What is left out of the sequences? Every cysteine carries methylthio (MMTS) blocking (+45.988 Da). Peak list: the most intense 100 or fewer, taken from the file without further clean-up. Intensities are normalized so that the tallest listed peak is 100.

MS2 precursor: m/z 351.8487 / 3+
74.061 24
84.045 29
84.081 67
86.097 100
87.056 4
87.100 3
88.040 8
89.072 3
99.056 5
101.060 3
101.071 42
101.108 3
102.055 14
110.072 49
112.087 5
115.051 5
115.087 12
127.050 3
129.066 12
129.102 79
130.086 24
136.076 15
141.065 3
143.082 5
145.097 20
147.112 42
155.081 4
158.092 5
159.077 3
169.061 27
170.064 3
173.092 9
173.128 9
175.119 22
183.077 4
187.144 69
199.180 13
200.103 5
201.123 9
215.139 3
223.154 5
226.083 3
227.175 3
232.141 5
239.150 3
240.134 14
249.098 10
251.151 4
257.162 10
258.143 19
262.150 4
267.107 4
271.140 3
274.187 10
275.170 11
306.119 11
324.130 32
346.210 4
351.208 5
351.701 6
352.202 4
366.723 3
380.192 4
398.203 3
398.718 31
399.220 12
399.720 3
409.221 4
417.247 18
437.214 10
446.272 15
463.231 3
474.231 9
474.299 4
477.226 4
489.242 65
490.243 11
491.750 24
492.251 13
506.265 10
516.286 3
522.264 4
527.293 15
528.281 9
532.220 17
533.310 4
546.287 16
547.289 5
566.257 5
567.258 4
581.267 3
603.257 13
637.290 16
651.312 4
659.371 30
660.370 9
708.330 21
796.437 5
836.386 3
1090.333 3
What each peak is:
  147.11 y1
  74.06 y1++
  275.17 y2
  346.21 y3
  417.25 y4
  546.29 y5
  659.37 y6
  796.44 y7
  398.72 y7++
  491.75 y9++
  129.07 b2
  637.29 b6
  708.33 b7
  129.10 y1-H2O
  130.09 y1-NH3
  257.16 y2-H2O
  258.14 y2-NH3
  528.28 y5-H2O
  101.07 a2
  271.14 int AAQ
  306.12 int GEH-H2O
  324.13 int GEH
  380.19 int EHL
  437.21 int GEHL
  84.05 imm E-H2O
  84.08 imm K-NH3
  86.10 imm L/I
  101.11 imm K
  102.06 imm E
  110.07 imm H
  87.10 imm L/I 13C
  399.22 y7++ 13C
  399.72 y7++ 13C2
  492.25 y9++ 13C
  547.29 y5 13C
  660.37 y6 13C
Possible identities:
* AGEHLEAAQK (prob. 99%)
Calculated mass: 1052.5251 Da
Error: -0.8 ppm
Matched intensity: 59%
Cleavages seen: 9 of 9
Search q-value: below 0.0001
Species: Saccharomyces cerevisiae
Neutral mass: 1052.524 Da

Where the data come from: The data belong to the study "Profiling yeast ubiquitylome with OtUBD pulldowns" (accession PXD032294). Biological source: Saccharomyces cerevisiae. Recorded for this sample: material: whole cell lysate, affinity pulldown eluate; medium: YPD; time: mid-exponential phase. Proteolysis: trypsin. For these measurements the instrument was Q Exactive.